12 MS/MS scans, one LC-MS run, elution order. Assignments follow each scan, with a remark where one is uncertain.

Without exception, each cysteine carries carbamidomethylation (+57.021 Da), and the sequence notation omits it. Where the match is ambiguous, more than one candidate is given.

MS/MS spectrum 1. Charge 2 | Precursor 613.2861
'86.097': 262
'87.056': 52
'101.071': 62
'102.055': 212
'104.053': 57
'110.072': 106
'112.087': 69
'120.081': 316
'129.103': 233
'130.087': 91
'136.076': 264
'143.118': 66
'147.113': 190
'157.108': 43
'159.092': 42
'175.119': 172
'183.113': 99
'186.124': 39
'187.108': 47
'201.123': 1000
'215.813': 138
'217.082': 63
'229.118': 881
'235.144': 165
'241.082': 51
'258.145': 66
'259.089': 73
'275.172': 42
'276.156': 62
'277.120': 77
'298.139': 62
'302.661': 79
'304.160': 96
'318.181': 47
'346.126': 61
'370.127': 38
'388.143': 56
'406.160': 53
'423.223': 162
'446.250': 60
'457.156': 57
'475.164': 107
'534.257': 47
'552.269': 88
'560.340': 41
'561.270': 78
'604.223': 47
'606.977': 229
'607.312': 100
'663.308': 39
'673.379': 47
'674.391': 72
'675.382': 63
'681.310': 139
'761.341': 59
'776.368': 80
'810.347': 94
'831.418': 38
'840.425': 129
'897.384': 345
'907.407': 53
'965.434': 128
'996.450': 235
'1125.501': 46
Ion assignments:
147.113: y1+ +K
276.156: y2+ +E
423.223: y3+ +F
552.269: y4+ +E
681.310: y5+ +E
810.347: y6+ +E
897.384: y7+ +S
996.450: y8+ +V
1125.501: y9+ +E
229.118: b2+ +VE
129.103: y1-H2O+
130.087: y1-NH3+
258.145: y2-H2O+
534.257: y4-H2O+
201.123: a2+
187.108: internal VS
217.082: internal SE
277.120: internal EF
346.126: internal SEE
406.160: internal EEF
475.164: internal SEEE
102.055: imm E
120.081: imm F
Potential peptides:
* VEVSEEEFEK isolated at M+1, 99%
Formula: C53H81N11O22 | Backbone bonds with an ion: 9 of 9 | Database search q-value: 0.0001 | Protein: Sorting nexin 2 (EmuJ_000828200, A0A068Y7D1) | Species: Echinococcus multilocularis

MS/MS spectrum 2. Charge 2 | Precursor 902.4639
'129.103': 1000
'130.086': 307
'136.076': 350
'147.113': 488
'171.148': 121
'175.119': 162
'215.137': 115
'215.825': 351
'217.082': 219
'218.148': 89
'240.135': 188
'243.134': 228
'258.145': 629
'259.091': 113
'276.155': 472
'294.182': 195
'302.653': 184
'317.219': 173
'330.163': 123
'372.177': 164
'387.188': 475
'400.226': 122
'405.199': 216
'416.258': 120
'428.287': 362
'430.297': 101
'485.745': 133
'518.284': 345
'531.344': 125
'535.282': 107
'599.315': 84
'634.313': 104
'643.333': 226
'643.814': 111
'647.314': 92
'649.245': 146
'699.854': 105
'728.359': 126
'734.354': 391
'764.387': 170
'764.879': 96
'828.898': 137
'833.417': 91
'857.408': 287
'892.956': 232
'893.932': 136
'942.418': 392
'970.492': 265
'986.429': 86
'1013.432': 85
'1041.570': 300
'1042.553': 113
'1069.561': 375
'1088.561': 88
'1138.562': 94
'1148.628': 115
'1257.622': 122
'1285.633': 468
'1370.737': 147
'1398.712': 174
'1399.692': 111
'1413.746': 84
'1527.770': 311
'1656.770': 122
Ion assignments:
147.113: y1+ +K
276.155: y2+ +E
405.199: y3+ +E
518.284: y4+ +L
647.314: y5+ +E
734.354: y6+ +S
833.417: y7+ +V
400.226: b3+ +KRD
599.315: b5+ +AQ
728.359: b6+ +E
857.408: b7+ +E
970.492: b8+ +L
485.745: b8++
1069.561: b9+ +V
535.282: b9++
1285.633: b11+ +SE
643.333: b11++
1398.712: b12+ +L
699.854: b12++
1527.770: b13+ +E
764.387: b13++
828.898: b14++ +E
129.103: y1-H2O+
130.086: y1-NH3+
258.145: y2-H2O+
387.188: y3-H2O+
634.313: b11-H2O++
1041.570: a9+
892.956: precursor-H2O++
215.137: internal EL-CO
217.082: internal SE
243.134: internal EL
259.091: internal EE
330.163: internal SEL
372.177: internal EEL
Potential peptides:
* KRDAQEELVSELEEK isolated at M+1, 99%
Formula: C75H127N21O30 | Backbone bonds with an ion: 11 of 14 | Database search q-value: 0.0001 | Protein: Tropomyosin (EmuJ_000943600, A0A068YHD3) | Species: Echinococcus multilocularis

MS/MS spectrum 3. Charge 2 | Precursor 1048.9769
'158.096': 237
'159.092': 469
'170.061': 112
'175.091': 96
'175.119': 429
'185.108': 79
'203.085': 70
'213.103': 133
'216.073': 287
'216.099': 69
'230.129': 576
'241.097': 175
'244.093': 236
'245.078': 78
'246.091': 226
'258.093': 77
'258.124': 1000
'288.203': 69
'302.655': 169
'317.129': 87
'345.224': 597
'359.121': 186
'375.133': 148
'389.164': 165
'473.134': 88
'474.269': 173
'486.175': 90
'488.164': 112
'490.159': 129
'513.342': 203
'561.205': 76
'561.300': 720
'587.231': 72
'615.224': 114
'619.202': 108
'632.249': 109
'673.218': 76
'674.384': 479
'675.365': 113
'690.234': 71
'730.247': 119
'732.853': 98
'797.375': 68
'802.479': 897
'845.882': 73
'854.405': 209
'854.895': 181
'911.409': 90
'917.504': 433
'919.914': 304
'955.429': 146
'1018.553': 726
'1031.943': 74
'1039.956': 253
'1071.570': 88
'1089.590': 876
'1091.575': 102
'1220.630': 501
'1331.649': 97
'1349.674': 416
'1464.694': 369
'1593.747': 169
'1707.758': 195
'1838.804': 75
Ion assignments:
175.119: y1+ +R
288.203: y2+ +I
345.224: y3+ +G
474.269: y4+ +E
561.300: y5+ +S
674.384: y6+ +L
802.479: y7+ +K
917.504: y8+ +D
1018.553: y9+ +T
1089.590: y10+ +A
1220.630: y11+ +M
1349.674: y12+ +E
1464.694: y13+ +D
732.853: y13++
1593.747: y14+ +E
797.375: y14++
919.914: y16++ +MN
955.429: y17++ +A
258.124: b2+ +WA
389.164: b3+ +M
632.249: b5+ +NE
1071.570: y10-H2O+
845.882: y15-NH3++
911.409: y16-NH3++
615.224: b5-NH3+
730.247: b6-NH3+
230.129: a2+
1039.956: precursor-NH3++
175.091: internal AM-CO
203.085: internal AM
216.099: internal NE-CO
244.093: internal NE
245.078: internal ED
246.091: internal MN
317.129: internal AMN
359.121: internal NED
375.133: internal MNE
488.164: internal NEDE
490.159: internal MNED
159.092: imm W
Potential peptides:
* WAMNEDEMATDKLSEGIR isolated at M+1, 99%
Formula: C87H138N24O32S2 | Backbone bonds with an ion: 17 of 17 | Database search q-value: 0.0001 | Protein: Transaldolase (EmuJ_000092800, A0A087VYA8) | Species: Echinococcus multilocularis

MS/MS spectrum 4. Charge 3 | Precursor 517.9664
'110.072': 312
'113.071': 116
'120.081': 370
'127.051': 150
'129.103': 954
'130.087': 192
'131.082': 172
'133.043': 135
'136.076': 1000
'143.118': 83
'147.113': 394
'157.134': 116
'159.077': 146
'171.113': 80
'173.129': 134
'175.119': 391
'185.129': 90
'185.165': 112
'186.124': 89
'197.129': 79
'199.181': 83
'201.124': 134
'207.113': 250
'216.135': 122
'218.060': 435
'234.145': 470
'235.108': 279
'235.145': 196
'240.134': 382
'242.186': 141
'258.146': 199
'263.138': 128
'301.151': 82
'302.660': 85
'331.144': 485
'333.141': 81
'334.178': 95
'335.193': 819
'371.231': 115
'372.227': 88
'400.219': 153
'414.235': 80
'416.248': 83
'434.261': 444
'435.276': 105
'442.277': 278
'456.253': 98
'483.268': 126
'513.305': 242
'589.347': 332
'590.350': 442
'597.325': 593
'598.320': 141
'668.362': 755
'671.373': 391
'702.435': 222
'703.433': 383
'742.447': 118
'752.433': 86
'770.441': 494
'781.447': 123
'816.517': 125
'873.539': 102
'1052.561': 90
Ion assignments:
147.113: y1+ +K
234.145: y2+ +S
335.193: y3+ +T
434.261: y4+ +V
597.325: y5+ +Y
668.362: y6+ +A
781.447: y7+ +L
1052.561: y10+ +GDV
159.077: b2+ +GT
258.146: b3+ +V
371.231: b4+ +L
671.373: b7+ +KGD
770.441: b8+ +V
129.103: y1-H2O+
130.087: y1-NH3+
216.135: y2-H2O+
416.248: y4-H2O+
240.134: b3-H2O+
752.433: b8-H2O+
131.082: a2+
742.447: a8+
157.134: internal LA-CO
173.129: internal TV-CO
185.129: internal LA
186.124: internal KG
201.124: internal TV
207.113: internal AY-CO
235.108: internal AY
235.145: internal YV-CO
242.186: internal LK
263.138: internal YV
301.151: internal KGD
334.178: internal AYV
400.219: internal KGDV
414.235: internal LKGD
136.076: imm Y
Potential peptides:
* GTVLKGDVLAYVTSK isolated at M+1, 99%
Formula: C70H119N17O22 | Backbone bonds with an ion: 12 of 14 | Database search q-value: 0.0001 | Protein: Dihydrolipoamide acetyltransferase component of pyruvate dehydrogenase complex (A0A068Y5U3) | Species: Echinococcus multilocularis

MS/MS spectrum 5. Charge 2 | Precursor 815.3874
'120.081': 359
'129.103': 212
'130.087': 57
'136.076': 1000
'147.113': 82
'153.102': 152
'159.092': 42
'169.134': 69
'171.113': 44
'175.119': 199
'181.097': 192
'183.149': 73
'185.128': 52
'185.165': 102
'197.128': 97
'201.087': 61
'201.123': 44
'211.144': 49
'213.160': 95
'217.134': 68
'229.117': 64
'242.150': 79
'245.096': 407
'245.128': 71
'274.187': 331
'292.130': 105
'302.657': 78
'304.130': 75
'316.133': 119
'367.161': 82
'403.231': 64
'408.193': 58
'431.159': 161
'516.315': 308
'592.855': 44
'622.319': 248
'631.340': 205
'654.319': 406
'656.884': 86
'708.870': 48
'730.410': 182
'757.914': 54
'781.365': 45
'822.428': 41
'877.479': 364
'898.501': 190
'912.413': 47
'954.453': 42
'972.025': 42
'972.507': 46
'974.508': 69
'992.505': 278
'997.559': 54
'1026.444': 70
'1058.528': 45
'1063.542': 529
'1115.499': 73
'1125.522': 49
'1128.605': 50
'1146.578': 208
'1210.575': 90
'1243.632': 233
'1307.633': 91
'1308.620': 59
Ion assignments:
175.119: y1+ +R
274.187: y2+ +V
403.231: y3+ +E
516.315: y4+ +L
631.340: y5+ +D
730.410: y6+ +V
877.479: y7+ +F
992.505: y8+ +D
1063.542: y9+ +A
1210.575: y10+ +M[Oxidation]
1307.633: y11+ +P
654.319: y11++
1146.578: y10-CH4SO+
1243.632: y11-CH4SO+
622.319: y11-CH4SO++
304.130: b3-H2O+
201.123: internal DL-CO
229.117: internal DL
245.096: internal PM[Oxidation]
316.133: internal PM[Oxidation]A
431.159: internal PM[Oxidation]AD
120.081: imm F
136.076: imm Y
Potential peptides:
* ASYPM[Oxidation]ADFVDLEVR isolated at M+1, 99%
Formula: C72H109N17O24S | Backbone bonds with an ion: 11 of 13 | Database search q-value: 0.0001

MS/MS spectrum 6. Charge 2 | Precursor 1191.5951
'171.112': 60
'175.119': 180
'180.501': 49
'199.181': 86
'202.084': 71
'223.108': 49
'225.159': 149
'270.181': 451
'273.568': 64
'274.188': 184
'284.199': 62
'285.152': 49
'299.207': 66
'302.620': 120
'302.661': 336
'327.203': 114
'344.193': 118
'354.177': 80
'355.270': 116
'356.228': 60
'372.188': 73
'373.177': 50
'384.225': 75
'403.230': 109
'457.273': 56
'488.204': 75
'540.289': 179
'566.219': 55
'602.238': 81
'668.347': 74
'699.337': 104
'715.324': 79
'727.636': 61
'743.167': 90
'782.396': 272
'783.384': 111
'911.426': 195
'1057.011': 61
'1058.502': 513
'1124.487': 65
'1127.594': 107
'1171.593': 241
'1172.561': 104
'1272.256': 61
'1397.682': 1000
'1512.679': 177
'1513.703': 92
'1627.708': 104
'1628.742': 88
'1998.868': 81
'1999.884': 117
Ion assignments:
175.119: y1+ +R
274.188: y2+ +V
403.230: y3+ +E
540.289: y4+ +H
668.347: y5+ +Q
782.396: y6+ +N
911.426: y7+ +E
1058.502: y8+ +F
1171.593: y9+ +I
1397.682: y11+ +PE
699.337: y11++
270.181: b3+ +VGI
171.112: internal GI
202.084: internal GGS
284.199: internal GII
Potential peptides:
* VGIIGGSGLDDPEIFENQHEVR isolated at M+1, 99%
Formula: C103H161N29O36 | Backbone bonds with an ion: 11 of 21 | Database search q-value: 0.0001 | Protein: Purine nucleoside phosphorylase (A0A068Y2N0) | Species: Echinococcus multilocularis

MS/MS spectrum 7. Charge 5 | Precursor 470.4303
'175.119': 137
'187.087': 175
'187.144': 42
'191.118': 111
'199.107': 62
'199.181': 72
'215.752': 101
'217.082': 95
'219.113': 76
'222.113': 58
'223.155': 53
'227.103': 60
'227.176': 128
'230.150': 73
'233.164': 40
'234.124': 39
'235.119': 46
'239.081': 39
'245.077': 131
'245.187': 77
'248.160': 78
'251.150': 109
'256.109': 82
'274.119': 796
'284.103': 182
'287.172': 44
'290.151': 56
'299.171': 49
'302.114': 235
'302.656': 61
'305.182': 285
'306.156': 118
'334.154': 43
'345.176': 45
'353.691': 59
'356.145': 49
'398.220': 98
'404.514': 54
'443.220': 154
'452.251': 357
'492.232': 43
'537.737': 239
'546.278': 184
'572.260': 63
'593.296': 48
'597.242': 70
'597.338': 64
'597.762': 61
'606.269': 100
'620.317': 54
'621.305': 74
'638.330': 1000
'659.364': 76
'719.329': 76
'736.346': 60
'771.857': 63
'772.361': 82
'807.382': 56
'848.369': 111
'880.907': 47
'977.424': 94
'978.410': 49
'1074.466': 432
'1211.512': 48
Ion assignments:
175.119: y1+ +R
306.156: y2+ +M
443.220: y3+ +H
222.113: y3++
572.260: y4+ +E
719.329: y5+ +F
848.369: y6+ +E
977.424: y7+ +E
1074.466: y8+ +P
537.737: y8++
1211.512: y9+ +H
606.269: y9++
404.514: y9+++
736.346: y11++ +FL
771.857: y12++ +A
807.382: y13++ +A
880.907: y14++ +F
597.762: y9-NH3++
187.144: a2+
290.151: internal FAA
345.176: internal TKD
356.145: internal PEE
398.220: internal FLH
772.361: y12++ isotope
Potential peptides:
* LTKDEFAAFLHPEEFEHMR isolated at M+1, 99%
Formula: C107H155N27O31S | Backbone bonds with an ion: 13 of 18 | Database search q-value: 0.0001 | Protein: Reticulocalbin-3 (EmuJ_000245300, A0A087W263) | Species: Echinococcus multilocularis

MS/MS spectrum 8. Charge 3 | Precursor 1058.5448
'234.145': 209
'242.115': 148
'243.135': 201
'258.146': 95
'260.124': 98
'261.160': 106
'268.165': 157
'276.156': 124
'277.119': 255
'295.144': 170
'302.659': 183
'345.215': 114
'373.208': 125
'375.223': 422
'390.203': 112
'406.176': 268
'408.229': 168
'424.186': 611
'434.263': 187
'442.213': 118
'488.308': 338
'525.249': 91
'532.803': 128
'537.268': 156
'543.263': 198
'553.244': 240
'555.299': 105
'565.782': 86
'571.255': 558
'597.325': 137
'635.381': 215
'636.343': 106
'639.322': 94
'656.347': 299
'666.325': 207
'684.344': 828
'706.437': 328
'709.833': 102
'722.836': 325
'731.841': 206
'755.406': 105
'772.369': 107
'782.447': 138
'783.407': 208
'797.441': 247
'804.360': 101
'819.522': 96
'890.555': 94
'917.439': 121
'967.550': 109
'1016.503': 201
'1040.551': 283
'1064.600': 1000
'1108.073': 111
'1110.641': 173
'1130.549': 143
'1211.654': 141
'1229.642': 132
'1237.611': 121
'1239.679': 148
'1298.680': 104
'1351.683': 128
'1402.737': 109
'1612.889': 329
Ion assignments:
234.145: y2+ +SK
434.263: y4+ +SI
597.325: y5+ +Y
684.344: y6+ +S
797.441: y7+ +L
967.550: y9+ +GI
1064.600: y10+ +P
532.803: y10++
1211.654: y11+ +F
1298.680: y12+ +S
243.135: b2+ +LE
804.360: b7+
917.439: b8+ +I
1016.503: b9+ +V
1130.549: b10+ +N
565.782: b10++
1229.642: b11+ +V
783.407: y15-H2O++
268.165: internal PGI
373.208: internal VSSV
Potential peptides:
* LEESKGCIVNVSSVSGNNSFPGILSYSISK isolated at M+1, 80%
* LEESKGCIVNVSSVSGN[Deamidated]NSFPGILSYSISK, 5%
The 1 Da shift has two readings: isotope or deamidation.
Protein: 3 oxoacyl acyl carrier protein reductase (EmuJ_000792800, A0A068YAR5) | Species: Echinococcus multilocularis

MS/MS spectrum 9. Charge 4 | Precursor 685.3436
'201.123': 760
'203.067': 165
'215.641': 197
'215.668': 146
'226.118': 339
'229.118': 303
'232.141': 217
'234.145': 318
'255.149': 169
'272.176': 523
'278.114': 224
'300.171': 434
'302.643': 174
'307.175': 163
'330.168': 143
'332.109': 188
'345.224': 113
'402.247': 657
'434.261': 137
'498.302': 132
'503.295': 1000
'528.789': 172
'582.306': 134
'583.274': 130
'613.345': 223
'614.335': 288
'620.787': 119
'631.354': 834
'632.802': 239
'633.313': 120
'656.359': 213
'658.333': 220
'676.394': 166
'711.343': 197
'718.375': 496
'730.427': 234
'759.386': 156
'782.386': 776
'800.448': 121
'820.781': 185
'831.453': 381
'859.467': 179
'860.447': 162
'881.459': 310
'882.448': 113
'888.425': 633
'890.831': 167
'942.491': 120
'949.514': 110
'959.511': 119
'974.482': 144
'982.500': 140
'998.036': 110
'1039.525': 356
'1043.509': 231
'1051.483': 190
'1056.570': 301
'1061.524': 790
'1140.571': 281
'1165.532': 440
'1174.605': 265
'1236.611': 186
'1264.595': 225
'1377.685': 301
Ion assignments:
232.141: y2+ +GR
345.224: y3+ +L
402.247: y4+ +G
503.295: y5+ +T
631.354: y6+ +Q
730.427: y7+ +V
859.467: y8+ +E
974.482: y9+ +D
1061.524: y10+ +S
1174.605: y11+ +I
498.302: b4+
658.333: b5+ +C
759.386: b6+ +T
888.425: b7+ +E
1051.483: b8+ +Y
1165.532: b9+ +N
583.274: b9++
1264.595: b10+ +V
632.802: b10++
1377.685: b11+ +L
782.386: b12++ +W
882.448: b14++ +IS
613.345: y6-H2O+
614.335: y6-NH3+
307.175: y6-H2O++
1043.509: y10-H2O+
1236.611: a10+
201.123: internal IS
203.067: internal SD
229.118: internal EV
272.176: internal LW-CO
278.114: internal YN
300.171: internal LW
332.109: internal SDE
Potential peptides:
* VRELCTEYNVLWISDEVQTGLGR isolated at M+1, 99%
Formula: C119H189N33O39S | Backbone bonds with an ion: 18 of 22 | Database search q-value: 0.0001 | Protein: Ornithine aminotransferase (EmuJ_001032200, U6I0U1) | Species: Echinococcus multilocularis

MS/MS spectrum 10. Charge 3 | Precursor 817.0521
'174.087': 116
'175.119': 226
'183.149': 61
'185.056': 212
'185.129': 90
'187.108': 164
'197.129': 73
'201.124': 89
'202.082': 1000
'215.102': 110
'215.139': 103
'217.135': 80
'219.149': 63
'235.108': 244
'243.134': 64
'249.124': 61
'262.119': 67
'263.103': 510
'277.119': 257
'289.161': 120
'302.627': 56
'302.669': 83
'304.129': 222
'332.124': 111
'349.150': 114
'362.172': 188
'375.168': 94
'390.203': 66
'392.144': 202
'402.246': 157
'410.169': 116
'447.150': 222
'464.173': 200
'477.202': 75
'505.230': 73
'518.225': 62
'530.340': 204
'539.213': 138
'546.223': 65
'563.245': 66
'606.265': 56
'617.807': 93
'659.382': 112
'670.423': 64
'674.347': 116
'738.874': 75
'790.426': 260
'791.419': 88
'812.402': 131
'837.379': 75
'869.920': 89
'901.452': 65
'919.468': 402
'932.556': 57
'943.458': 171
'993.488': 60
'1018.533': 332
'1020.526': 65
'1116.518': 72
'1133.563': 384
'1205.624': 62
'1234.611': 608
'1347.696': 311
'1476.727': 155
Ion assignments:
175.119: y1+ +R
289.161: y2+ +N
402.246: y3+ +L
530.340: y4+ +K
659.382: y5+ +E
790.426: y6+ +M
919.468: y7+ +E
1018.533: y8+ +V
1133.563: y9+ +D
1234.611: y10+ +T
617.807: y10++
1347.696: y11+ +L
674.347: y11++
1476.727: y12+ +E
738.874: y12++
812.402: y13++ +F
869.920: y14++ +D
943.458: y15++ +F
202.082: b2+ +SN
349.150: b3+ +F
464.173: b4+ +D
563.245: b5+ +V
901.452: y7-H2O+
185.056: b2-NH3+
332.124: b3-NH3+
447.150: b4-NH3+
546.223: b5-NH3+
174.087: a2+
187.108: internal DV-CO
197.129: internal LT-H2O
215.102: internal DV
215.139: internal LT
235.108: internal FD-CO
243.134: internal EL
249.124: internal FE-CO
262.119: internal NF
263.103: internal FD
277.119: internal FE
362.172: internal FDV
390.203: internal FEL
392.144: internal DFE
410.169: internal FDF
505.230: internal DFEL
518.225: internal EMEK
539.213: internal FDFE
Potential peptides:
* SNFDVFDFELTDVEMEKLNR isolated at M+1, 99%
Formula: C108H162N26O37S | Backbone bonds with an ion: 18 of 19 | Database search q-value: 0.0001 | Protein: Aldo keto reductase family 1 member B4 (EmuJ_000155400, A0A087VZJ0) | Species: Echinococcus multilocularis

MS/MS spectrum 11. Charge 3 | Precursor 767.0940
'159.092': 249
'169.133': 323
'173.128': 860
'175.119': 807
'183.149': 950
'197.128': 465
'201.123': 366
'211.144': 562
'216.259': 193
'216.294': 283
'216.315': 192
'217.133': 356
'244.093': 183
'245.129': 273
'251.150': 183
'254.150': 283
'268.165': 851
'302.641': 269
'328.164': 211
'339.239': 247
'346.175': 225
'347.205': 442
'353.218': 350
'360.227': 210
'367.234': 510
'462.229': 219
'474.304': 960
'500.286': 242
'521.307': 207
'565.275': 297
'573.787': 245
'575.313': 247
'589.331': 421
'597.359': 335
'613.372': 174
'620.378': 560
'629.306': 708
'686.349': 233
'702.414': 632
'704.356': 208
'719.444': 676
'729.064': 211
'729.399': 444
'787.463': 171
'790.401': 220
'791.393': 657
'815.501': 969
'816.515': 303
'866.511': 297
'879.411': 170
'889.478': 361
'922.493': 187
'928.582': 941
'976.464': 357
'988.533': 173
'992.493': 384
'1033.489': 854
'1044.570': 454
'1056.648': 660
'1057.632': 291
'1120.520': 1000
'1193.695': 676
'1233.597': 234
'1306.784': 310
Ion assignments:
175.119: y1+ +R
474.304: y4+ +SVL
589.331: y5+ +D
702.414: y6+ +L
815.501: y7+ +L
928.582: y8+ +L
1056.648: y9+ +Q
1193.695: y10+ +H
597.359: y10++
1306.784: y11+ +L
922.493: y15++
1044.570: y17++ +PF
729.064: y18+++ +P
211.144: b2+ +IP
992.493: b8+
183.149: a2+
328.164: internal PFT-H2O
346.175: internal PFT
629.306: internal PPFTW
159.092: imm W
729.399: y18+++ isotope
Potential peptides:
* IPPFTWSYLHQLLLDSVLR isolated at M+1, 99%
Formula: C111H168N26O27 | Backbone bonds with an ion: 12 of 18 | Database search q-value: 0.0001 | Protein: Wd40 repeat (EmuJ_000768200, A0A068YCQ9) | Species: Echinococcus multilocularis

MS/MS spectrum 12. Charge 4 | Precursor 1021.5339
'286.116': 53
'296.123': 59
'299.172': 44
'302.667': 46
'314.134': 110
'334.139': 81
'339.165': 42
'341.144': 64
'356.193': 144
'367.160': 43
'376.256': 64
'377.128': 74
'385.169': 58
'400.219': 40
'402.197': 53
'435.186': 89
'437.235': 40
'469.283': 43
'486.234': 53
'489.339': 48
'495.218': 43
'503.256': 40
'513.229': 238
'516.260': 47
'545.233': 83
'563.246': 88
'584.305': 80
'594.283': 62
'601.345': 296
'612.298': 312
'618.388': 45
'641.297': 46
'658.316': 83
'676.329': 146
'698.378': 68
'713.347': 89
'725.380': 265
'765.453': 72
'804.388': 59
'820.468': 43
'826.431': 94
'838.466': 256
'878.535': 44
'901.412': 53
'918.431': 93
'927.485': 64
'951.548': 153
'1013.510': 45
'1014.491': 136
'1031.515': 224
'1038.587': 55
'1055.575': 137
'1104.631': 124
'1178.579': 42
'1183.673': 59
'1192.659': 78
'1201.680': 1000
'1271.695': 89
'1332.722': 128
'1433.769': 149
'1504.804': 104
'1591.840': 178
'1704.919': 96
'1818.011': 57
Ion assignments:
376.256: y3+ +TKK
489.339: y4+ +I
618.388: y5+ +E
765.453: y6+ +F
878.535: y7+ +I
1104.631: y9+ +PE
1201.680: y10+ +P
601.345: y10++
1332.722: y11+ +M
1433.769: y12+ +T
1504.804: y13+ +A
1591.840: y14+ +S
1704.919: y15+ +L
1818.011: y16+ +L
1271.695: y23++
334.139: b3+ +GFE
435.186: b4+ +T
563.246: b5+ +Q
676.329: b6+ +I
804.388: b7+ +Q
918.431: b8+ +N
1031.515: b9+ +I
1178.579: b10+ +F
1183.673: y10-H2O+
545.233: b5-H2O+
658.316: b6-H2O+
901.412: b8-NH3+
1013.510: b9-H2O+
1014.491: b9-NH3+
296.123: internal PDT-H2O
299.172: internal AQV
314.134: internal PDT
356.193: internal IQN
385.169: internal PDTA
400.219: internal TAQV
513.229: internal PDTAQ
584.305: internal PPEIF
612.298: internal PDTAQV
713.347: internal PPEIFE
Potential peptides:
* GFETQIQNIFSCLPDTAQVILLSATMPPEIFEITKK isolated at M+3, 99%
Formula: C185H295N43O56S2 | Backbone bonds with an ion: 22 of 35 | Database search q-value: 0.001 | Protein: RNA helicase (EmuJ_000150000, A0A087VZF6) | Species: Echinococcus multilocularis

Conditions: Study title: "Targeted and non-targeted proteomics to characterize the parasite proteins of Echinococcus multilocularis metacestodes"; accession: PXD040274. Species sampled: Echinococcus multilocularis. Conditions of this sample: material: metacestode vesicle tissue; method: nanoLC C18, Q Exactive, data-dependent label-free. The digest was prepared with trypsin. Fragmentation type: HCD.